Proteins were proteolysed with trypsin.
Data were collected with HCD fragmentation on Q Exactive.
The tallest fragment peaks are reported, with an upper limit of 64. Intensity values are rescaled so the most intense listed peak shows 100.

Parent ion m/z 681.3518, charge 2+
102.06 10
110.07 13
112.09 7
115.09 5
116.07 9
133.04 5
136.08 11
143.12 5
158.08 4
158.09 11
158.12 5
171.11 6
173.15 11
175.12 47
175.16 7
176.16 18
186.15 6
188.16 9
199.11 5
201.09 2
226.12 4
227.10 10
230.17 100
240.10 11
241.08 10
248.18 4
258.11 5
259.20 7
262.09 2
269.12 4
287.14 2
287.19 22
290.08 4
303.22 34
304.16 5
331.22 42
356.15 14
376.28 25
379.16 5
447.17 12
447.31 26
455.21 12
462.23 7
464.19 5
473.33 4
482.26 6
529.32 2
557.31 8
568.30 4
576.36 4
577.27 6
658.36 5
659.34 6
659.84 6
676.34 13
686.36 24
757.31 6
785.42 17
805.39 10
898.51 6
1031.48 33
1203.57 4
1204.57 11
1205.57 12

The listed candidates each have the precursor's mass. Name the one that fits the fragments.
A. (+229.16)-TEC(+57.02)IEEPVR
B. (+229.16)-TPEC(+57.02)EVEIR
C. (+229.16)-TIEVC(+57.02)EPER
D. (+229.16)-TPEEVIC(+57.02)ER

Candidate D, (+229.16)-TPEEVIC(+57.02)ER.

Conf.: high, 99%
Peak annotations: 230.17 intact tag | 175.12 y1 | 331.22 b1 | 303.22 a1 | 1031.48 y8 | 686.36 b4 | 785.42 b5 | 356.15 int PEE | 676.34 y5 | 455.21 int PEEV | 447.17 y3-NH3 | 158.09 y1-NH3 | 805.39 y6 | 102.06 imm. E | 557.31 b3 | 112.09 imm. R-NH3 | 577.27 y4 | 898.51 b6 | 304.16 y2 | 658.36 a4 | 133.04 imm. C(cam) | 464.19 y3 | 568.30 int PEEVI | 287.14 y2-NH3 | 529.32 a3